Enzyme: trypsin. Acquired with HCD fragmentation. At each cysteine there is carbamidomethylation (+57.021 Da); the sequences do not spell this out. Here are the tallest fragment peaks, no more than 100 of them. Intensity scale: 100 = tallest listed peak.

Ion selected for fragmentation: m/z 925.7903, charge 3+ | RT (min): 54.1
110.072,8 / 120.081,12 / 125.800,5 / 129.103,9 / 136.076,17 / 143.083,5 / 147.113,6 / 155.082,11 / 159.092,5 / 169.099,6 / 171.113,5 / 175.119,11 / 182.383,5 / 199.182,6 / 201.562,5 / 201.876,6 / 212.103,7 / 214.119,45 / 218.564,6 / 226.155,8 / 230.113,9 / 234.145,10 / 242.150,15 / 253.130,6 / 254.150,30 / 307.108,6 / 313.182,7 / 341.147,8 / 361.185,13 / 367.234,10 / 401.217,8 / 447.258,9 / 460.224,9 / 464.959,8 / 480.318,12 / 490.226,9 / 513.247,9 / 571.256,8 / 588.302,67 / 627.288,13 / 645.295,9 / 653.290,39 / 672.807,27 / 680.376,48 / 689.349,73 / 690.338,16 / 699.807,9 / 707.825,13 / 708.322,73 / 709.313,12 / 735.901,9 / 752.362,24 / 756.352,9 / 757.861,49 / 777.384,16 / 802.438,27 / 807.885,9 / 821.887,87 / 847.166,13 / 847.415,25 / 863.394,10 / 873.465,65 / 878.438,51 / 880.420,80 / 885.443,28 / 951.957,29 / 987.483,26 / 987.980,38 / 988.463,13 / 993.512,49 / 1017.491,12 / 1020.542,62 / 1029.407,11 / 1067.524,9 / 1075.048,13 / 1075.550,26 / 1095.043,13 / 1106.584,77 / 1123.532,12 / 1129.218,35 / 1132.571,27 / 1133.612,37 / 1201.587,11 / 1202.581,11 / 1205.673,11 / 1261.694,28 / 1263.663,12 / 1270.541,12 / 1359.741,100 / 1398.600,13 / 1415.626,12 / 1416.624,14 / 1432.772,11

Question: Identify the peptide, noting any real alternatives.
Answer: IDFHNPDRAYDAVQLFALTGPAESK (90%)

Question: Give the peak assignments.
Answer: 147.11 y1 +K, 234.15 y2 +S, 588.30 y6, 689.35 y7 +T, 802.44 y8 +L, 873.47 y9 +A, 1020.54 y10 +F, 1133.61 y11 +L, 1261.69 y12 +Q, 1075.05 y20(2+), 513.25 b4, 627.29 b5 +N, 672.81 b11(2+), 1415.63 b12 +A, 708.32 b12(2+), 757.86 b13(2+) +V, 821.89 b14(2+) +Q, 878.44 b15(2+) +L, 951.96 b16(2+) +F, 987.48 b17(2+) +A, 129.10 y1-H2O, 1398.60 b12-NH3, 699.81 b12-NH3(2+), 155.08 GP internal, 169.10 PA internal, 171.11 AV internal, 212.10 NP internal, 242.15 QL internal, 110.07 imm. H, 120.08 imm. F, 136.08 imm. Y, 987.98 b17(2+) 13C, 1075.55 y20(2+) 13C, 1416.62 b12 13C